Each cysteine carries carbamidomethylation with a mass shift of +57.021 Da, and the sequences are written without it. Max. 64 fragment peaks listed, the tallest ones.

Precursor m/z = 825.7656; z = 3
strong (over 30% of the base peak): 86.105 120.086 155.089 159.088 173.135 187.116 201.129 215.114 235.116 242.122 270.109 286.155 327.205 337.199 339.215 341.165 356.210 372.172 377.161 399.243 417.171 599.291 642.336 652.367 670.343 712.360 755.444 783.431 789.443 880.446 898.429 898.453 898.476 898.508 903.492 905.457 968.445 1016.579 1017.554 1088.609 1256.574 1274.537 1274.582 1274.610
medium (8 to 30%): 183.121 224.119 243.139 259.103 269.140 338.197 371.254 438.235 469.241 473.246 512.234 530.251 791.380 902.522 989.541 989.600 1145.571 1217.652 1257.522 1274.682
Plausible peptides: {"ERLPSSIDFNDLVSIGTEELIK": "90%"}
PTMs: none
Monoisotopic mass: 2474.2904 Da
Intensity explained: 29%
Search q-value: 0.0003
Residues the ladder does not order: E1-R2, P4-S6, F9-D11, G16-K22
Ions assigned:
- 286.155: b2
- 371.254: a3
- 372.172: int. EEL
- 399.243: b3
- 652.367: b6-18
- 670.343: b6
- 755.444: a7
- 783.431: b7
- 789.443: y7
- 880.446: b8-18
- 898.453: b8
- 902.522: y8
- 903.492: y16^2
- 989.541: y9
- 1088.609: y10
- 1256.574: b11-18
- 1274.610: b11

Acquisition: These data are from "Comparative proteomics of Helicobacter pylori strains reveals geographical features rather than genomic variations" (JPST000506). Sample conditions: organism: Helicobacter pylori. For digestion, trypsin was used.